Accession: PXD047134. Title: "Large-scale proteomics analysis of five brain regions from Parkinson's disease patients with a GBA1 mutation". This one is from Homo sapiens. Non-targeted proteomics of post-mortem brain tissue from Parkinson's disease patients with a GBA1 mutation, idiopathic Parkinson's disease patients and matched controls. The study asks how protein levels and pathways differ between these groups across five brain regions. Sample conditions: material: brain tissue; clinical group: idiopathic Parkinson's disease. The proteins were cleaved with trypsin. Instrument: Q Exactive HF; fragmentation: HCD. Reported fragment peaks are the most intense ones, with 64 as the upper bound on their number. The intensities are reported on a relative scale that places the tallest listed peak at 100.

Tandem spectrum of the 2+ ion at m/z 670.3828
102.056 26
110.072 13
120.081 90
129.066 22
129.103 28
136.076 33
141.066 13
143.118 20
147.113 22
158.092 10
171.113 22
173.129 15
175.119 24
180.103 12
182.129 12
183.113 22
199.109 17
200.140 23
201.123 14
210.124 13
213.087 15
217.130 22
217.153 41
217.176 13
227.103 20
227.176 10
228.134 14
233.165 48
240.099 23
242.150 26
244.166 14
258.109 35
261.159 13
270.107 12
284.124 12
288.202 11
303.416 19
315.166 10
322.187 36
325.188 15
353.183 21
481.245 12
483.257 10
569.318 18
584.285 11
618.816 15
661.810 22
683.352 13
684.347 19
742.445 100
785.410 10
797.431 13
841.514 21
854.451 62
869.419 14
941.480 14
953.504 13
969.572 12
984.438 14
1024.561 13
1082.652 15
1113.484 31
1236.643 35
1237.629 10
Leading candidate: EQIQVPSNLALK (confidence 0.90)
Mods: none
Error: +0.2 ppm
Share of listed intensity explained: 25%
Cleavages seen: 5 of 11
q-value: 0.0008
From protein: Ras-related protein Rab-33A (RAB33A, Q14088)
Species: Homo sapiens
Measured neutral mass: 1338.751 Da
What each peak is:
a1	102.056
y1-18	129.103
y1	147.113
b2-18	240.099
b2	258.109
int. SNL	315.166
int. QVP	325.188
b3-18	353.183
b4-18	481.245
int. PSNLA	483.257
y7	742.445
y8	841.514
y9	969.572
y10	1082.652
Probably mixed in: QVEDGEVFDFR, charge 2, m/z 670.81; its peaks: y1 175.119, b2 228.134, y2 322.187, y4 584.285, y5 683.352, y7 869.419, y8 984.438, y9 1113.484